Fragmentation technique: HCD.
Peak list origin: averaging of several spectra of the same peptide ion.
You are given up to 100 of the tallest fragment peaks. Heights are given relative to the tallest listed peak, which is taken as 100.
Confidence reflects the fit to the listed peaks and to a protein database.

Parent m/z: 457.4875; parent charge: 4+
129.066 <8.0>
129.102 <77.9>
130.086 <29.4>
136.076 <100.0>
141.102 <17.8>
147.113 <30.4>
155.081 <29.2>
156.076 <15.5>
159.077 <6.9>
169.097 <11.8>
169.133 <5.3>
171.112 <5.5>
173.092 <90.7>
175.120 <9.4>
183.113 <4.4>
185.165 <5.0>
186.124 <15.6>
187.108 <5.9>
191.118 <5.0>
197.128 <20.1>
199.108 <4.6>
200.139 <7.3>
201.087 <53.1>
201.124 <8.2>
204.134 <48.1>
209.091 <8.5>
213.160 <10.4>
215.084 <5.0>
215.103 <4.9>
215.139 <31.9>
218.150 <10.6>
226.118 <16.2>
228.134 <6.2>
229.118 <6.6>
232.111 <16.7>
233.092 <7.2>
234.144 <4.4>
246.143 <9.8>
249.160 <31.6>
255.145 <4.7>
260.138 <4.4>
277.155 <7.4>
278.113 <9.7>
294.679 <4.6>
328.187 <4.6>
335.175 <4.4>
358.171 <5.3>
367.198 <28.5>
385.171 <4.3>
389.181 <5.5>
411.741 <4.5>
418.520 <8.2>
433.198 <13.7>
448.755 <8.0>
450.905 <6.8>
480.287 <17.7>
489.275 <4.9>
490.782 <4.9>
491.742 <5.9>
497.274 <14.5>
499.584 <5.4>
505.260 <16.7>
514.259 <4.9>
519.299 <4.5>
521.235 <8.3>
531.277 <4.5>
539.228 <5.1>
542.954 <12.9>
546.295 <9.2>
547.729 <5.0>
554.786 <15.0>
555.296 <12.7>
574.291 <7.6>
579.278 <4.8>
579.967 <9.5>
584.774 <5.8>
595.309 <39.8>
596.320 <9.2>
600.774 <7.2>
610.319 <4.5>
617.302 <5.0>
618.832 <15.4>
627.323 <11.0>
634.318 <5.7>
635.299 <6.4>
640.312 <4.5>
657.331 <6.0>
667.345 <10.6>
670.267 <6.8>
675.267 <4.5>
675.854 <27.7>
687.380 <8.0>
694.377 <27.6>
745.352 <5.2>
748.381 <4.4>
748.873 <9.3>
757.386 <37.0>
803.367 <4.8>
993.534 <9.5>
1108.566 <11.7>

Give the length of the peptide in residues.
Residues: 16.

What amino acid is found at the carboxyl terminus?
It is lysine (K).

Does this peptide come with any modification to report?
No, nothing to report.

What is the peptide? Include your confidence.
- AEIYNKDGNKLDVYGK (99%)

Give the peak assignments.
- 147.113: y_1
- 204.134: y_2
- 367.198: y_3
- 694.377: y_6
- 411.741: y_7^2
- 993.534: y_9
- 497.274: y_9^2
- 1108.566: y_10
- 554.786: y_10^2
- 618.832: y_11^2
- 675.854: y_12^2
- 450.905: y_12^3
- 757.386: y_13^2
- 505.260: y_13^3
- 542.954: y_14^3
- 201.087: b_2
- 129.102: y_1-H2O
- 130.086: y_1-NH3
- 186.124: y_2-H2O
- 187.108: y_2-NH3
- 610.319: y_11-NH3^2
- 667.345: y_12-NH3^2
- 748.381: y_13-H2O^2
- 748.873: y_13-NH3^2
- 173.092: a_2
- 201.124: internal-LD-CO
- 215.103: internal-DV
- 229.118: internal-LD
- 249.160: internal-IY-CO
- 277.155: internal-IY
- 278.113: internal-YN
- 328.187: internal-LDV
- 358.171: internal-NKD
- 519.299: internal-IYNK
- 521.235: internal-YNKD
- 136.076: Imm-Y
- 555.296: y_10^2 isotope

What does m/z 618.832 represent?
At m/z 618.832: y_11^2, corresponding to the last 11 residues (KDGNKLDVYGK), charge 2+.

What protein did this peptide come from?
Outer membrane porin PhoE (phoE, P02932), residues 22 to 37.

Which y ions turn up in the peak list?
y1, y2, y3, y6, y7, y9, y10, y11, y12, y13 and y14.